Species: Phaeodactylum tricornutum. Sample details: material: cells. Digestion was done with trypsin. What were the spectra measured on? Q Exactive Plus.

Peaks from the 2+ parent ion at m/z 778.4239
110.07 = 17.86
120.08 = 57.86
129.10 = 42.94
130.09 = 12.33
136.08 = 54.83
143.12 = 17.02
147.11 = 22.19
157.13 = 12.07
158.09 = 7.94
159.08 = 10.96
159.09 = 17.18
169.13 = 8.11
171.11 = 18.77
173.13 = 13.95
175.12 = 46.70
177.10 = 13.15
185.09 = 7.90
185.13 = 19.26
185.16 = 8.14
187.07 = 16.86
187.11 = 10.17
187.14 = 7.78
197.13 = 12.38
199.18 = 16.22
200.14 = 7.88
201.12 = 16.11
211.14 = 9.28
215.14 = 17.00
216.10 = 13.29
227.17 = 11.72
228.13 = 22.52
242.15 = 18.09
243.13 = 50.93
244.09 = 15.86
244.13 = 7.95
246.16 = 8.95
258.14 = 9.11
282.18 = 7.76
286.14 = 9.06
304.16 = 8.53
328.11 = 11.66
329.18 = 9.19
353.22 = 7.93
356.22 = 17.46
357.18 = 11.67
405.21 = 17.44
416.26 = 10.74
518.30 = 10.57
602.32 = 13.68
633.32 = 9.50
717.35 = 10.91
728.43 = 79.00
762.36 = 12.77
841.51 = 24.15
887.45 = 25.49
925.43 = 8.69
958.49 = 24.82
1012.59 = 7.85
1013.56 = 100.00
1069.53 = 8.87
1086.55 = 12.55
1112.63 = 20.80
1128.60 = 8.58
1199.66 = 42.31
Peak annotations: 143.12: a2+ | 158.09: y1-NH3+ | 171.11: b2+ | 175.12: y1+ | 200.14: a3+ | 228.13: b3+ | 244.09: internal GGE | 304.16: y2+ | 329.18: a4+ | 357.18: b4+ | 405.21: y3+ | 518.30: y4+ | 728.43: y6+ | 841.51: y7+ | 1013.56: y8+ | 1112.63: y9+ | 1199.66: y10+
Matches:
1. LGGESVD[+57.0215]LPLLTER: 0.90
Modifications: carbamidomethylation on D7 | Chemical formula: C67H114N18O24 | Monoisotopic mass: 1554.8253 Da | Precursor mass error: +5.1 ppm | Share of listed intensity explained: 38% | Cleavages seen: 11 of 13 | Protein's organism: Phaeodactylum tricornutum | Measured neutral mass: 1554.833 Da | Order not fixed by the main ion series: L1-G2, P9-L10